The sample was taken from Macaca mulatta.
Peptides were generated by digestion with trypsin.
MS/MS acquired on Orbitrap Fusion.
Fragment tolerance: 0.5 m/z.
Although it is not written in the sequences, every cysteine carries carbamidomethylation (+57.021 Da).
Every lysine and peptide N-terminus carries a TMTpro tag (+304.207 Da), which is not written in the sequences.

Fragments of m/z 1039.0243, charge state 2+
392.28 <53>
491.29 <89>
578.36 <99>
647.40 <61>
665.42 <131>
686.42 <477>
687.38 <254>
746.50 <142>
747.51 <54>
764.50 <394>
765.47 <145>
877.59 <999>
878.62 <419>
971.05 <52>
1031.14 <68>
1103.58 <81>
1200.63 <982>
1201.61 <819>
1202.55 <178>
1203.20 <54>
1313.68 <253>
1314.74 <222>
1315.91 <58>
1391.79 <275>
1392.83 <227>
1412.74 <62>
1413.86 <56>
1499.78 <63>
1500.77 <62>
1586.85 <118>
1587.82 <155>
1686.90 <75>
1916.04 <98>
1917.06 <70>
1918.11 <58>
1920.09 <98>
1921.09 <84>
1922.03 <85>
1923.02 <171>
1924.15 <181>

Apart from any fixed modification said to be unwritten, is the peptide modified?
No modifications to list.

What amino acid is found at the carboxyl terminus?
R, arginine.

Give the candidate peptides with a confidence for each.
* SVSSVLPGCAEPWNNR (prob. 99%)

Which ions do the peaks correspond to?
- 392.28: b1
- 491.29: b2
- 578.36: b3
- 647.40: b4-H2O
- 665.42: b4
- 686.42: y5
- 687.38: y5 iso1
- 746.50: b5-H2O
- 764.50: b5
- 765.47: b5 iso1
- 877.59: b6
- 878.62: b6 iso1
- 1103.58: y9
- 1200.63: y10
- 1201.61: y10 iso1
- 1313.68: y11
- 1314.74: y11 iso1
- 1391.79: b11
- 1392.83: b11 iso1
- 1412.74: y12
- 1413.86: y12 iso1
- 1499.78: y13
- 1500.77: y13 iso1
- 1586.85: y14

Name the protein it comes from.
Ig-like domain-containing protein (H9H2V9), residues 184 to 199 (not unique: other genes encoding it, 1).

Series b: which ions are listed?
b1, b2, b3, b4, b5, b6 and b11.

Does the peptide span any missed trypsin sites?
None were missed.

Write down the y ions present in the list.
y5, y9, y10, y11, y12, y13 and y14.